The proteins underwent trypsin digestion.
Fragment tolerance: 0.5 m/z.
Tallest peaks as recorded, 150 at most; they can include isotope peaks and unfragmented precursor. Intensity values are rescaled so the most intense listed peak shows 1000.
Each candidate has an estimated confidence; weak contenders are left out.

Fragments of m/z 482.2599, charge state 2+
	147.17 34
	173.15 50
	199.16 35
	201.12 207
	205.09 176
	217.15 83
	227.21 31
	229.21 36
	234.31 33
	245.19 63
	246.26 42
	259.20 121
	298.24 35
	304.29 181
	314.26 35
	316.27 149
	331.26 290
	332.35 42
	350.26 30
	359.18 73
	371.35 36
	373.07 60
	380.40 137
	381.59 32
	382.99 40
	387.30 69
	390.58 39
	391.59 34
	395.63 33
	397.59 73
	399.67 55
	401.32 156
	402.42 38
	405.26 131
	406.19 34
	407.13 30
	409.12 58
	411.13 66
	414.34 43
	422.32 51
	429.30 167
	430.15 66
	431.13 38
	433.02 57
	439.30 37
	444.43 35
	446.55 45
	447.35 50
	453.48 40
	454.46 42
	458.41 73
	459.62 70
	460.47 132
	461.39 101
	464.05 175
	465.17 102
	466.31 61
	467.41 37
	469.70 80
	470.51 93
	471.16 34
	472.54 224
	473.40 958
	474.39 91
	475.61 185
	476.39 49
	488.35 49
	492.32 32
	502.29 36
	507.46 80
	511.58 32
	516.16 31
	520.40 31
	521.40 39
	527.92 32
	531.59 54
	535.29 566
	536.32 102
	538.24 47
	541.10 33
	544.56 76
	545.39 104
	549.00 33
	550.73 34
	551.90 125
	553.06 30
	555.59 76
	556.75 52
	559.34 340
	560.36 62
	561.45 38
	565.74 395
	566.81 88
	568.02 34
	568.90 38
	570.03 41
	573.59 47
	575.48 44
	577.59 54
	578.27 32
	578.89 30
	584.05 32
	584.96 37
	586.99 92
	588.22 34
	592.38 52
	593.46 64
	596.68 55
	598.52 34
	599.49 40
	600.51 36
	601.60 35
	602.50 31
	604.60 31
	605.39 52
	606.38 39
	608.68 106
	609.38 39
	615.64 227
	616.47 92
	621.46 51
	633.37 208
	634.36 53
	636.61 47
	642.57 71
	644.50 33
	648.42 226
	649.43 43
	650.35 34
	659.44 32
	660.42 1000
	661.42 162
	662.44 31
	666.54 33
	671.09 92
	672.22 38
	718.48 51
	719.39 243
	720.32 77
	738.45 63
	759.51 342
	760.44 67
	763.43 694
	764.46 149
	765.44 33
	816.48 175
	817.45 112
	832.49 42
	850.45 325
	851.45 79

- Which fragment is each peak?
  * 147.17 = y1 +K
* 331.26 = y3 +PS
* 535.29 = y5 +GF
* 648.42 = y6 +L
* 763.43 = y7 +D
* 850.45 = y8 +S
* 201.12 = b2 +IS
* 316.27 = b3 +D
* 429.30 = b4 +L
* 633.37 = b6 +GF
* 217.15 = y2-NH3
* 832.49 = y8-H2O
* 173.15 = a2
* 401.32 = a4
* 473.40 = prec-H2O++
* 430.15 = b4 isotope
* 536.32 = y5 isotope
* 634.36 = b6 isotope
* 649.43 = y6 isotope
* 764.46 = y7 isotope
* 851.45 = y8 isotope

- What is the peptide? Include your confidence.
  ISDLGFPSK, firm